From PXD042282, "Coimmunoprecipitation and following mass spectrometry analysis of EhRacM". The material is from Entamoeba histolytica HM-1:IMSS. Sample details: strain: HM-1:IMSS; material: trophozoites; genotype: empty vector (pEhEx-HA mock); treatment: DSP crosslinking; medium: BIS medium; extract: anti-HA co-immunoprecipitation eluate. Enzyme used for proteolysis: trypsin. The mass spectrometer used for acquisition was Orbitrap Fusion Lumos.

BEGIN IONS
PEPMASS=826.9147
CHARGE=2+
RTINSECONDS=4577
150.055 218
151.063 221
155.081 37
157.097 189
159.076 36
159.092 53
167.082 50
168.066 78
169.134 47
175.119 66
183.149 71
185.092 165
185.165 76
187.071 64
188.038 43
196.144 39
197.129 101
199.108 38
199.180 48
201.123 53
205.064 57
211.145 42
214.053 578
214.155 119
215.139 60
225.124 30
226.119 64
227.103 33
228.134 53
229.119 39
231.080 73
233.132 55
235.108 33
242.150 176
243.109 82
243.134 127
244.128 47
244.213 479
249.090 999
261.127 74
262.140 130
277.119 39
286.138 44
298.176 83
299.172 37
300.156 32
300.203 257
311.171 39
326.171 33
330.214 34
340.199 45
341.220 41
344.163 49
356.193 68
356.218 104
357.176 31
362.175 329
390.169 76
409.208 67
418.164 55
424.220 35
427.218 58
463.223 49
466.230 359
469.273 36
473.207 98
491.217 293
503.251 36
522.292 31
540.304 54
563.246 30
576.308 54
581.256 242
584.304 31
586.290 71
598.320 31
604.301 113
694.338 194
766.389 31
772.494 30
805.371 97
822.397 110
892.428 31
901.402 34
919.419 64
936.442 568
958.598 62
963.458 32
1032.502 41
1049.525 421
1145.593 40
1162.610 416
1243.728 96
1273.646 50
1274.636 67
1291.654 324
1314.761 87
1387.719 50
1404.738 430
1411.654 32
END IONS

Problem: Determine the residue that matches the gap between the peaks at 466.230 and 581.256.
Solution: A difference of 115.026 is observed; it matches aspartate (D), residue mass 115.027.

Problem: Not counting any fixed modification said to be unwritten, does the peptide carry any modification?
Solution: Modified: yes (oxidation on M2).

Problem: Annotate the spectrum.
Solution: 262.140 -> y2 +DK; 409.208 -> y3 +F; 466.230 -> y4 +G; 581.256 -> y5 +D; 694.338 -> y6 +L; 822.397 -> y7 +Q; 936.442 -> y8 +N; 1049.525 -> y9 +I; 1162.610 -> y10 +L; 1291.654 -> y11 +E; 1404.738 -> y12 +L; 249.090 -> b2 +TM(+15.99); 362.175 -> b3 +L; 491.217 -> b4 +E; 604.301 -> b5 +L; 244.128 -> y2-H2O; 563.246 -> y5-H2O; 805.371 -> y7-NH3; 919.419 -> y8-NH3; 1032.502 -> y9-NH3; 1145.593 -> y10-NH3; 1273.646 -> y11-H2O; 1274.636 -> y11-NH3; 1387.719 -> y12-NH3; 185.092 -> b2-CH4SO; 231.080 -> b2-H2O; 298.176 -> b3-CH4SO; 344.163 -> b3-H2O; 427.218 -> b4-CH4SO; 473.207 -> b4-H2O; 540.304 -> b5-CH4SO; 586.290 -> b5-H2O; 463.223 -> a4; 576.308 -> a5; 201.123 -> int. LD-CO; 214.155 -> int. QL-CO; 215.139 -> int. LE-CO; 225.124 -> int. LE-H2O; 228.134 -> int. IN; 229.119 -> int. LD; 233.132 -> int. M(+15.99)L-CO; 242.150 -> int. QL; 243.109 -> int. NQ; 243.134 -> int. LE; 261.127 -> int. M(+15.99)L; 286.138 -> int. LDG; 341.220 -> int. LIN; 356.193 -> int. INQ; 356.218 -> int. LEL; 357.176 -> int. QLD; 390.169 -> int. M(+15.99)LE; 503.251 -> int. M(+15.99)LEL

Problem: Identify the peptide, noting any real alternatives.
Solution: TM(+15.99)LELINQLDGFDK
Confidence: firm, 99%

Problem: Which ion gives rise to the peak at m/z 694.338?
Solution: m/z 694.338 is y6: the last 6 residues (LDGFDK), charge 1+.

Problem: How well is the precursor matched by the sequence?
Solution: Taking 826.9136 as the calculated m/z, the error equals +1.3 ppm.